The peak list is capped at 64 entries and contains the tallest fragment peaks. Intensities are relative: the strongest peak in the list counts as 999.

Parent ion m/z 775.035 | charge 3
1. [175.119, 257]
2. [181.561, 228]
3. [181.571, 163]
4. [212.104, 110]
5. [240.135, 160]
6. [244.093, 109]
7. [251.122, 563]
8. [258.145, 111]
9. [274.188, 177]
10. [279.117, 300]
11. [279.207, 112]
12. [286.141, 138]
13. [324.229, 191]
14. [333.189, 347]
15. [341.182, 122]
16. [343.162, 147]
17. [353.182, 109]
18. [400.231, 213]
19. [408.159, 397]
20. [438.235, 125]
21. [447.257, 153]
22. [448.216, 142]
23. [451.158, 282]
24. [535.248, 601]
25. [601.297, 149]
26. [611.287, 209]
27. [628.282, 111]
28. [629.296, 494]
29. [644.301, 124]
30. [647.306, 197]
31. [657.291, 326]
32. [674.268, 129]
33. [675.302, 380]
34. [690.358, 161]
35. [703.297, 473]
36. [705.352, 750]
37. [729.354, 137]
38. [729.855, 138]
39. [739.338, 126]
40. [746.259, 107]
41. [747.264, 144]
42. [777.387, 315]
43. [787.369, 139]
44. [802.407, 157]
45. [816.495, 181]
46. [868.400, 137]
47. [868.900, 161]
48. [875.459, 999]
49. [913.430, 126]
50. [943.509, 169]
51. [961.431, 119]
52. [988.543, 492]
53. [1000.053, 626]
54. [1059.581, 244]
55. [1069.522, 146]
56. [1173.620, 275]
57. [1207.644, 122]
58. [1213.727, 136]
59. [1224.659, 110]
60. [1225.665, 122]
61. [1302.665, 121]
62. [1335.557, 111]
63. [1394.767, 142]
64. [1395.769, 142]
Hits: {"MFEIADANEENALK[+42.0106]K[+42.0106]SDGTR": "90%"}
Calculated monoisotopic mass: 2322.0798 Da
Cleavages seen: 12 of 19
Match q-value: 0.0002
Protein's organism: Saccharomyces cerevisiae
Measured neutral mass: 2322.083 Da
Fragment matches:
175.119,y1
251.122,a2
279.117,b2
333.189,y3
353.182,y6 2+
408.159,b3
438.235,y7 2+
448.216,y4
535.248,y5
705.352,y6
875.459,y7
988.543,y8
1059.581,y9
1173.620,y10
1302.665,y11
1335.557,b12

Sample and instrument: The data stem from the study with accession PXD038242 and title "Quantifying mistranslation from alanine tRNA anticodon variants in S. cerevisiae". Source species: Saccharomyces cerevisiae. The sample: material: cells; medium: medium lacking leucine and uracil. Proteolysis was carried out with trypsin. MS2 spectra: HCD, acquired on Orbitrap Eclipse.